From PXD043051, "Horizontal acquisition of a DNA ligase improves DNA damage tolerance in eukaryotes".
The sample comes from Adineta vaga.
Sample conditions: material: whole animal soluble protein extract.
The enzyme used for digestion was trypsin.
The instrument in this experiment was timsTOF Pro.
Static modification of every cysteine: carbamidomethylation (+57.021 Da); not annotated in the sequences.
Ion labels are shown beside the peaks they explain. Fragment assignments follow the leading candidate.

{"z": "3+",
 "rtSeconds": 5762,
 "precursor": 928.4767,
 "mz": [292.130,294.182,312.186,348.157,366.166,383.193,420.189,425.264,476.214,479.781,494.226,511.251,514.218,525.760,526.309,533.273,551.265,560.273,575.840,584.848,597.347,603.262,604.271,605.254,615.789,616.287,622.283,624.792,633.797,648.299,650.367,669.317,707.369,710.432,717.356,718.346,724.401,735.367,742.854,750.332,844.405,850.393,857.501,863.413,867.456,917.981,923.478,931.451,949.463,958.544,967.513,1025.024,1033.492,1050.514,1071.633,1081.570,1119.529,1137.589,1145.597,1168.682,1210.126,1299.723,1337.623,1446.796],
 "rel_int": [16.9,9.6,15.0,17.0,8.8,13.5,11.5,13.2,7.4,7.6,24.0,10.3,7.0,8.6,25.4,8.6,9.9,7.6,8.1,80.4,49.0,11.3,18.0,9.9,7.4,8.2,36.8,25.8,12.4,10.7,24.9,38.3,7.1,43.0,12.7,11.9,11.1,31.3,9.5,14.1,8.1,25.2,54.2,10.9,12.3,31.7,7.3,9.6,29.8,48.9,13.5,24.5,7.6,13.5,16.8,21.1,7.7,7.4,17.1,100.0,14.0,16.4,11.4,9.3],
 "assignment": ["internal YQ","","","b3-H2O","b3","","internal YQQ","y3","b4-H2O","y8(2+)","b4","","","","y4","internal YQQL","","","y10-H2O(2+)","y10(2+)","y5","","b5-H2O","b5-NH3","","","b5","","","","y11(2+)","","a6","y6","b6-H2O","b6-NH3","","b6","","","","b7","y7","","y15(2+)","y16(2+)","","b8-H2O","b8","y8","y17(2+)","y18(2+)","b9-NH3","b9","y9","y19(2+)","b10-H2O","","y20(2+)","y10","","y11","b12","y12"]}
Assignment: TTYQQLDVTSEAFMPLTFLATIHR [0.99]
Modifications: none
Chemical formula: C126H195N31O38S
Theoretical neutral mass: 2782.4000 Da
Precursor mass error: +3.0 ppm
Explained intensity: 77%
Bonds covered: 17 of 23
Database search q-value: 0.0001
Measured neutral mass: 2782.408 Da